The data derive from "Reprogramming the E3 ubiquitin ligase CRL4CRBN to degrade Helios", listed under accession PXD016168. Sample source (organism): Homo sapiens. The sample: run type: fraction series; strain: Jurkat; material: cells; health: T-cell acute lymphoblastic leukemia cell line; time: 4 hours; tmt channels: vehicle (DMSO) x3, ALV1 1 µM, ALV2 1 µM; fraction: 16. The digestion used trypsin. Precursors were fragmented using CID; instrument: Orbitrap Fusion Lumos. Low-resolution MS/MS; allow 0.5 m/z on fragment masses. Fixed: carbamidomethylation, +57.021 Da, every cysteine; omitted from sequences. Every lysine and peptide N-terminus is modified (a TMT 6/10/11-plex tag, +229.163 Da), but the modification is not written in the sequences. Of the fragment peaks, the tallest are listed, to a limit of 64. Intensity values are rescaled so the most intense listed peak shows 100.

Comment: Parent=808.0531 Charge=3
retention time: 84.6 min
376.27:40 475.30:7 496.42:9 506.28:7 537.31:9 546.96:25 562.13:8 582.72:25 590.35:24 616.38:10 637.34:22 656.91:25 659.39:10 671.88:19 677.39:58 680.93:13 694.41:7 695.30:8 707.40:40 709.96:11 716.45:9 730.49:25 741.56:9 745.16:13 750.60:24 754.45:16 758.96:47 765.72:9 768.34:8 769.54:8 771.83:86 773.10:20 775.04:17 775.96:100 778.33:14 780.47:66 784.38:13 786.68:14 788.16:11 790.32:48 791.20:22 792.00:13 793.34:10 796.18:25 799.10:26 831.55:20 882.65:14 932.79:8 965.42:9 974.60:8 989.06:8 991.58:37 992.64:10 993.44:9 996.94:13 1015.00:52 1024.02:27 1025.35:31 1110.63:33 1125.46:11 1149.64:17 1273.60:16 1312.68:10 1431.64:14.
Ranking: {"FANSCDSVYSACTD[-18.0106]GTVK": "very low, 25%", "FANSCDSVYSACTDGT[-18.0106]VK": "very low, 15%"}
Assignments for the first candidate: 376.27 [y1], 475.30 [y2], 496.42 [y7++], 506.28 [b7++], 637.34 [b9++], 656.91 [y10++], 671.88 [b10-H2O++], 680.93 [b10++], 707.40 [b11-H2O++], 716.45 [b11++], 730.49 [y5], 831.55 [y6], 965.42 [b16-H2O++], 974.60 [b16++ or y7-NH3], 991.58 [y7], 992.64 [y7 iso1], 1110.63 [b8], 1149.64 [y9], 1273.60 [b9], 1312.68 [y10], 1431.64 [b11]